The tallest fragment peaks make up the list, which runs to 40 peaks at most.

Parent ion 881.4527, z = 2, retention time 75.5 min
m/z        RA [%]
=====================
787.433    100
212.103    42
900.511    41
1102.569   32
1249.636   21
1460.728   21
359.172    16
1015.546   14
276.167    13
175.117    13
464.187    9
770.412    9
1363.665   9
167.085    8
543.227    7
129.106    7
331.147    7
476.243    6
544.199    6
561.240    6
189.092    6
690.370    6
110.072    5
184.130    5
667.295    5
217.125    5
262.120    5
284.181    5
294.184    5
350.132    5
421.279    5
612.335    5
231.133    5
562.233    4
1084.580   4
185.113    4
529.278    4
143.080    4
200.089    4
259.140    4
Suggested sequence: TSIPNFSDIPLTAETR - secure, 99%
Modifications: none | Calculated mass: 1760.8945 Da | Precursor error: -2.1 ppm | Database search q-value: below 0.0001 | Protein: methylmalonyl-CoA mutase (Cgl1529, Q8NQA9) | Location: 2-17 | Organism: Corynebacterium glutamicum | Observed mass: 1760.891 Da | Residues whose order the peaks leave open: T1-I3, L11-T12, A13-E14
Labelled peaks:
y1: 175.12
internal PN: 212.10
y2-NH3: 259.14
internal NF: 262.12
y2: 276.17
internal FSD: 350.13
internal PNF: 359.17
y4: 476.24
y6: 690.37
y7-NH3: 770.41
y7: 787.43
y8: 900.51
y9: 1015.55
y10-H2O: 1084.58
y10: 1102.57
y11: 1249.64
y12: 1363.67
y13: 1460.73

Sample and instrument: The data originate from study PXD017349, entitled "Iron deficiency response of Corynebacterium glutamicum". The sample was obtained from Corynebacterium glutamicum ATCC 13032. Cells disrupted by bead beating; soluble proteins digested in solution with trypsin; ultrafiltered through a 10 kDa filter; nanoLC-MS/MS shotgun (DDA) and SWATH-MS on a TripleTOF 6600. The sample: strain: ATCC 13032; genotype: wild type; material: cells; medium: glucose minimal medium; time: late exponential phase; treatment: regular iron; dose: 36 µM iron. Enzyme: trypsin. The mass spectrometer used for acquisition was TripleTOF 6600.